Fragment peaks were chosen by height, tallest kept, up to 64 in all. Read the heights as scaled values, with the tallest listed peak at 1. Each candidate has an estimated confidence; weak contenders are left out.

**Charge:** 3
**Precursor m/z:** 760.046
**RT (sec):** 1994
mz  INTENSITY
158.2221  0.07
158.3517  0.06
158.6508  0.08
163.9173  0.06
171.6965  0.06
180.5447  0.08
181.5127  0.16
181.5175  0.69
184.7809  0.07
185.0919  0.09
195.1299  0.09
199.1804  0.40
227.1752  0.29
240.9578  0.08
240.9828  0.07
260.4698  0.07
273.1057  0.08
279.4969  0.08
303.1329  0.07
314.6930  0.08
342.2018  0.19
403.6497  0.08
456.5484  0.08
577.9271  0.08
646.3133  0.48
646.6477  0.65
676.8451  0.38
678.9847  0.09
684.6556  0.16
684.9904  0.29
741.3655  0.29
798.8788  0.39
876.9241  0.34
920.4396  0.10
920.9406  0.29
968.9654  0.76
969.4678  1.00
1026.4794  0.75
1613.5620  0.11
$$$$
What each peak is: {"676.85": "y14++", "741.37": "y15++", "798.88": "y16++", "876.92": "y18++", "920.44": "y19++", "968.97": "y20++", "646.31": "y20+++", "1026.48": "y21++", "684.66": "y21+++", "227.18": "b2+", "342.20": "b3+", "199.18": "a2+", "185.09": "int. PS", "646.65": "y20+++ 13C", "684.99": "y21+++ 13C", "969.47": "y20++ 13C"}
Sequences that fit:
* LLDPSGVDEPGGGPGGGPQRYPR - strong
Modified residues: none
Molecular formula: C98H152N30O33
Share of listed intensity explained: 71%
Bonds covered: 7 of 22
Protein's organism: Chlamydomonas reinhardtii
Observed mass: 2277.116 Da
Order taken from the database: G6-V7, P10-R23

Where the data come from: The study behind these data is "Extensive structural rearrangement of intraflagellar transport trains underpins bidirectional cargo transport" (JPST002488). The sample was prepared from Chlamydomonas reinhardtii. Experimental condition: strain: CC-4422 (dhc1b-3, mt+); genotype: dhc1b-3 temperature-sensitive dynein-2 heavy chain mutant; material: cilia; treatment: 34 °C for 10 hours, in situ DSSO cross-linking; medium: Tris-acetate-phosphate (TAP); extract: DSSO cross-linked peptides, size exclusion chromatography fraction; fraction: SEC C4. Protease: trypsin. The instrument in this experiment was Orbitrap Eclipse.